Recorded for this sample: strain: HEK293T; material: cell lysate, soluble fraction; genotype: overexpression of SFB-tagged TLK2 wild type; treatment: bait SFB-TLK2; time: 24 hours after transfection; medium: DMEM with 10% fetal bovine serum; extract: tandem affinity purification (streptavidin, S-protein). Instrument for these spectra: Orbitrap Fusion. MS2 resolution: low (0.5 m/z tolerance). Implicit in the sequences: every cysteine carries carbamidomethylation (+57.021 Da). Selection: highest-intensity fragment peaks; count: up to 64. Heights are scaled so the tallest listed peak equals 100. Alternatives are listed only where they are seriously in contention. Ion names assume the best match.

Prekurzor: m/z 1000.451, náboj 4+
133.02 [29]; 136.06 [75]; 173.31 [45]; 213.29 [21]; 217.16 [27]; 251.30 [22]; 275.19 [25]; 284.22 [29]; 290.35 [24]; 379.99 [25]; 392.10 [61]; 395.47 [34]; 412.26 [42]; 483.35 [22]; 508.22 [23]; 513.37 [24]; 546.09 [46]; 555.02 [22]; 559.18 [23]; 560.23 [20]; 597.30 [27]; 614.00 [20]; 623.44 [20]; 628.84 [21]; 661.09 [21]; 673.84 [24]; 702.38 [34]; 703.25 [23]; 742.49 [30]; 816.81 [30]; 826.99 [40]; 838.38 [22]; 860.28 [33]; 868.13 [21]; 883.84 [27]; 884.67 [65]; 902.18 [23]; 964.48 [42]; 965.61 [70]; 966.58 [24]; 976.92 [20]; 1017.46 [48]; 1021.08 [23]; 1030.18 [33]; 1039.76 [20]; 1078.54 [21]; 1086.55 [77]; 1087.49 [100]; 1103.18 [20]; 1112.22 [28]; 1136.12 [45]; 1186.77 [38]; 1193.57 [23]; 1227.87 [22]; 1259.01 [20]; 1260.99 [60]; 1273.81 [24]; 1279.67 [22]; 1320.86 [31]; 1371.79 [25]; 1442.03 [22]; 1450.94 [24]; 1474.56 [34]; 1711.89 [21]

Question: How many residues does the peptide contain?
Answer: 32 residues long.

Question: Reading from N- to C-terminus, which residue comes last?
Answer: K = lysine.

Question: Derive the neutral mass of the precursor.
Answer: First m/z − 1.00728, then × 4: 3997.775 Da.

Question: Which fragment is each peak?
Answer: 284.22 -> y2 +HK, 412.26 -> y3 +Q, 1078.54 -> y8, 965.61 -> y15++, 1030.18 -> y16++ +E, 1086.55 -> y17++ +L, 1136.12 -> y18++ +V, 1186.77 -> y19++ +T, 392.10 -> b3 +LYD, 702.38 -> b5 +YF, 1017.46 -> b8 +SLD, 1021.08 -> y16-H2O++, 136.06 -> Y immonium

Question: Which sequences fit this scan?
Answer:
  LYDYFSLDTDSFCTVLEYCEGNDLDFYLKQHK, probability 98%

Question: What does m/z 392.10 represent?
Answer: Peak at m/z 392.10, assigned b3: the first 3 residues (LYD), charge 1+.

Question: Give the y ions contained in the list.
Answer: y2, y3, y8, y15, y16, y17, y18 and y19.